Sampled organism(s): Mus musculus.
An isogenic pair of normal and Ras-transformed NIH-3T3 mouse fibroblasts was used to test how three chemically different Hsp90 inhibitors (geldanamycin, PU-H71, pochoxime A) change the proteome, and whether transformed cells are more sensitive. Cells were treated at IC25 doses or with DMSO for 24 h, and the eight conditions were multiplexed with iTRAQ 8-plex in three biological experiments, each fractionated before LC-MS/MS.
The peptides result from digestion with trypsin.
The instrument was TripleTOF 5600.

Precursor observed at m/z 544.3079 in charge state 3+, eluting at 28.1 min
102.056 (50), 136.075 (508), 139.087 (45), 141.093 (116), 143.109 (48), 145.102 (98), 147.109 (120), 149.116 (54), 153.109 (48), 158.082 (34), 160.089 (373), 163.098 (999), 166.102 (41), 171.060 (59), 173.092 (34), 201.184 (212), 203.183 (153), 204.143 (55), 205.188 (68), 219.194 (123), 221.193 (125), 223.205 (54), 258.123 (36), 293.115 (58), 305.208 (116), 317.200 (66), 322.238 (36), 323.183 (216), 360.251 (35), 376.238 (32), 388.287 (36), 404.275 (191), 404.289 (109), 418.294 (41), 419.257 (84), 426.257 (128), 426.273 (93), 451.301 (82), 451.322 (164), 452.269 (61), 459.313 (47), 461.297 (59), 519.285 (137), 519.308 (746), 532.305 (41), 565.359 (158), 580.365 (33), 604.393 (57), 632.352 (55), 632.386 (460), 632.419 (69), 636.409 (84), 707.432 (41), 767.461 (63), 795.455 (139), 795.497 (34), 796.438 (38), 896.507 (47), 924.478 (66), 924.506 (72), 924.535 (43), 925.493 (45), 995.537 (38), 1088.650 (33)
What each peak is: imm. E = 102.056, imm. Y = 136.075, b1 = 404.275, y1 = 451.322, b2 = 519.308, y2 = 565.359, a3 = 604.393, b3 = 632.386, y3 = 636.409, y4 = 707.432, a4 = 767.461, b4 = 795.455, a5 = 896.507, b5 = 924.506, b6 = 995.537
Assignment: (itraq8)-VDLYEAANK(itraq8)
Match confidence: 99%
Other candidates: nothing close
Elemental formula: C59[13C]14H119N17[15N]2O22 | Calculated mass: 1629.9187 Da | Precursor error: -10.3 ppm | Residues the ladder does not order: none